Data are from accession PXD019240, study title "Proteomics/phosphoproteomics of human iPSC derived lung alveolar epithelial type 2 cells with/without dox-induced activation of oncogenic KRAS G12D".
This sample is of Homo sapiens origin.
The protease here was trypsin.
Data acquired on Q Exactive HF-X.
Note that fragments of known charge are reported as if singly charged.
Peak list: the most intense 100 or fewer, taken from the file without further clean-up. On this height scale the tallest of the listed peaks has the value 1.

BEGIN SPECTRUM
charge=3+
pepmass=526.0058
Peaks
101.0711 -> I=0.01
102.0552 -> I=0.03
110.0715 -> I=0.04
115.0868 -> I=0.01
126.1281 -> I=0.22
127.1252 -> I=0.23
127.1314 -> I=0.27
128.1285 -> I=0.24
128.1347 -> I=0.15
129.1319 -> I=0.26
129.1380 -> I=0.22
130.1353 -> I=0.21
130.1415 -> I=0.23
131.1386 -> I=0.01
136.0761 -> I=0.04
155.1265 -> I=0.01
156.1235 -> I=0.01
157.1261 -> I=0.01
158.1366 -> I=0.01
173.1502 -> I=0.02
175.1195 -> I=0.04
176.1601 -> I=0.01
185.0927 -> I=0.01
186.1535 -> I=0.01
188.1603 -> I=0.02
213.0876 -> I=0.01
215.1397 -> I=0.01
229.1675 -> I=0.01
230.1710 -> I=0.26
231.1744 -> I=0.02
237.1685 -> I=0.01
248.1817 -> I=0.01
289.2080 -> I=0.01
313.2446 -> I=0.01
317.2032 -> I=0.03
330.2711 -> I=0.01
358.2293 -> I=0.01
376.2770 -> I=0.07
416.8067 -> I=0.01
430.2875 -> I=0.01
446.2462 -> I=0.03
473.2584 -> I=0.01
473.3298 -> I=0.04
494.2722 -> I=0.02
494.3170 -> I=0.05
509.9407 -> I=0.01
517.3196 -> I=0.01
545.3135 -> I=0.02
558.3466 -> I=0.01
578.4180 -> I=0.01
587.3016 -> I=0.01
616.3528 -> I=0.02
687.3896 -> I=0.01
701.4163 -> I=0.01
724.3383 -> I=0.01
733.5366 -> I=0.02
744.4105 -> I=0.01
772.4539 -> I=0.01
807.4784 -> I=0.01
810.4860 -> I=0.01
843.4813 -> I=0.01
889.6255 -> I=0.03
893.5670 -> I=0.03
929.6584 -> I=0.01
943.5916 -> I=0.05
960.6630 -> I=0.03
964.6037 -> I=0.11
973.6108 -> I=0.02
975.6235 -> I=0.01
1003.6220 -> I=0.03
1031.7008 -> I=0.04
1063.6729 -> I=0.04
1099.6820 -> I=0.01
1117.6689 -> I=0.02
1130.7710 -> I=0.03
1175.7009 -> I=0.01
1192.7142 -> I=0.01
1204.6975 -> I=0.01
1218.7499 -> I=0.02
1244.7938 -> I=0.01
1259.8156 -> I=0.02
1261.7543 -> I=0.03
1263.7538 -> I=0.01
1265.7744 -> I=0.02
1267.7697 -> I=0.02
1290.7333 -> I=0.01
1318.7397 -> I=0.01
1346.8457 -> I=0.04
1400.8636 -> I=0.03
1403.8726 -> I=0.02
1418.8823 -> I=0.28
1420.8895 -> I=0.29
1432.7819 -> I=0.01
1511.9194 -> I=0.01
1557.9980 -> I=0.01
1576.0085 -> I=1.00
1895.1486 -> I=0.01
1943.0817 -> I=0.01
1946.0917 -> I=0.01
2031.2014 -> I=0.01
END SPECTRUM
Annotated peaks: 376.2770 is y(1), 733.5366 is y(2), 416.8067 is y(3)(2+), 889.6255 is y(4), 960.6630 is y(5), 1031.7008 is y(6), 1130.7710 is y(7), 1259.8156 is y(8), 317.2032 is b(1), 446.2462 is b(2), 545.3135 is b(3), 616.3528 is b(4), 687.3896 is b(5), 744.4105 is b(6), 843.4813 is b(7), 289.2080 is a(1), 517.3196 is a(3), 1576.0085 is precursor, 102.0552 is Imm-E, 230.1710 is tag ion, 126.1281 is reporter, 127.1252 is reporter, 127.1314 is reporter, 128.1285 is reporter, 128.1347 is reporter, 129.1319 is reporter, 129.1380 is reporter, 130.1353 is reporter, 130.1415 is reporter, 131.1386 is reporter, 231.1744 is tag ion 13C
Suggested sequence: (+229.16)-SEVAAGVK(+229.16)K(+229.16) 0.90
Matched intensity: 68%; Source protein: Exosome complex component 10 (EXOSC10, Q01780); Protein positions: 584-592